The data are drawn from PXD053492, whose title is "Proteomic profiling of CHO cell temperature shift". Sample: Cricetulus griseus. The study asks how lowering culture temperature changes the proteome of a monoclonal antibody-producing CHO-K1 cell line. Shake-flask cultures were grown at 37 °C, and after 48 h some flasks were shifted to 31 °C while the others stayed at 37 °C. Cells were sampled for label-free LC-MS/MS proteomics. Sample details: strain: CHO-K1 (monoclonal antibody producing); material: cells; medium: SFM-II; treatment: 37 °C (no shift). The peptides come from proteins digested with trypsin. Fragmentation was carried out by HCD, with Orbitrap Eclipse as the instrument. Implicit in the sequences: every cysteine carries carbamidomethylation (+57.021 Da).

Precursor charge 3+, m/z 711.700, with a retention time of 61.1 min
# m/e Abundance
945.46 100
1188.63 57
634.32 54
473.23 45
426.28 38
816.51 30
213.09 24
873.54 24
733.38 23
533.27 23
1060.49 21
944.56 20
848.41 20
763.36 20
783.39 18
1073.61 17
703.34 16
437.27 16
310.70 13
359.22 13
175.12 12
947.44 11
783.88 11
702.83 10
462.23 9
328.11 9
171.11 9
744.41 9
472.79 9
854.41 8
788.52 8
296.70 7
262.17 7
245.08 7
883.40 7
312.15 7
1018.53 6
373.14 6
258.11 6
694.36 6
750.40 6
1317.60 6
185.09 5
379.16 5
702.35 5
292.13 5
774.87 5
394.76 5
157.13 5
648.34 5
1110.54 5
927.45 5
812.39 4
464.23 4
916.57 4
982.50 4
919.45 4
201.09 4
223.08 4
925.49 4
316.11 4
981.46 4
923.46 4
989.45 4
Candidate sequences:
1) VAVRPPPVGAEDPDVTASAER | 0.99
Modifications: none; Calculated mass: 2132.0862 Da; Intensity explained: 78%; Cleavages seen: 16 of 20; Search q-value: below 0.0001; Species: Cricetulus griseus; Observed mass: 2132.078 Da
Fragment assignments: b2 at 171.11 | y1 at 175.12 | int DP-CO at 185.09 | int AE at 201.09 | int DP at 213.09 | int ED at 245.08 | int GAE at 258.11 | b5²⁺ at 262.17 | b6²⁺ at 310.70 | int PDV at 312.15 | int AED at 316.11 | int DPD at 328.11 | b7²⁺ at 359.22 | int GAED at 373.14 | b4 at 426.28 | b9²⁺ at 437.27 | y4 at 462.23 | y9-H2O²⁺ at 464.23 | b10²⁺ at 472.79 | y9²⁺ at 473.23 | y5 at 533.27 | y6 at 634.32 | y7 at 733.38 | b15²⁺ at 750.40 | a8 at 788.52 | b8 at 816.51 | y8 at 848.41 | y17²⁺ at 854.41 | b9 at 873.54 | a10 at 916.57 | y18-H2O²⁺ at 923.46 | y9-H2O at 927.45 | b10 at 944.56 | y9 at 945.46 | y10 at 1060.49 | b11 at 1073.61 | b12 at 1188.63 | y13 at 1317.60